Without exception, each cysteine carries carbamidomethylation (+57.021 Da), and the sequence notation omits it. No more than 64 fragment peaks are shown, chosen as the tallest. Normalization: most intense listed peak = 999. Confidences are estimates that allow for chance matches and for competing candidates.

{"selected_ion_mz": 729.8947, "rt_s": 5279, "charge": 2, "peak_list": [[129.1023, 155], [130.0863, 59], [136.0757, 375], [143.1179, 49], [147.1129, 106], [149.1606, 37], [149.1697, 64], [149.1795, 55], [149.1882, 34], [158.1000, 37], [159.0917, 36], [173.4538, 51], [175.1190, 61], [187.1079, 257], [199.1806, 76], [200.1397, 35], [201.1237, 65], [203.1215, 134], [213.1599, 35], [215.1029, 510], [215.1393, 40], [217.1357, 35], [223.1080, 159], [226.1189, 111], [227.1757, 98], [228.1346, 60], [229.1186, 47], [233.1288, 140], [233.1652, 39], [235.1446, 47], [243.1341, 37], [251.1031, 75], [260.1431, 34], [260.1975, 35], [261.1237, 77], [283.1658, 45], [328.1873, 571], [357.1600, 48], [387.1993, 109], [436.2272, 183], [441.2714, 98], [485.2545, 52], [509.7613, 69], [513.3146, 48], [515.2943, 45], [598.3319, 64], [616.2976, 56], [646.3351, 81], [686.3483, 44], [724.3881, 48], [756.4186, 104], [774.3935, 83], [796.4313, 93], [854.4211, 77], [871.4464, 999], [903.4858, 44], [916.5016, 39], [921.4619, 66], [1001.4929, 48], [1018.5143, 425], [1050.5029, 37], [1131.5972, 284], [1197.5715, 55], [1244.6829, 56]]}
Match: DVILFPQMKPRD
Estimated confidence: 99%
Chemical formula: C66H107N17O18S | Error: +3.3 ppm | Share of listed intensity explained: 61% | Bond coverage: 8 of 11 | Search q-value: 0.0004 | Source protein: Lysine--tRNA ligase (lysS, Q8RG52) | Protein positions: 482-493 | Stretches of unproven order: D1-V2, P10-D12
Assignments:
187.1079  a2
199.1806  int(IL-CO)
213.1599  int(VI)
215.1029  b2
226.1189  int(PQ)
227.1757  int(IL)
260.1431  int(MK)
328.1873  b3
357.1600  int(PQM)
387.1993  y3
436.2272  y7^2+
441.2714  b4
485.2545  int(PQMK)
509.7613  y8^2+
515.2943  y4
646.3351  y5
774.3935  y6
796.4313  b7-NH3
854.4211  y7-NH3
871.4464  y7
1001.4929  y8-NH3
1018.5143  y8
1131.5972  y9
1244.6829  y10

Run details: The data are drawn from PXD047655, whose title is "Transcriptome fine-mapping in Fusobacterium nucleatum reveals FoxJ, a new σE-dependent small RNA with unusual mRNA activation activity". In terms of species, the sample is from Fusobacterium nucleatum subsp. nucleatum ATCC 23726. Experimental condition: strain: ATCC 23726; material: cells; genome: NZ_CP028109.1. Protein digestion was performed with trypsin. Which instrument and fragmentation? Orbitrap Fusion and HCD.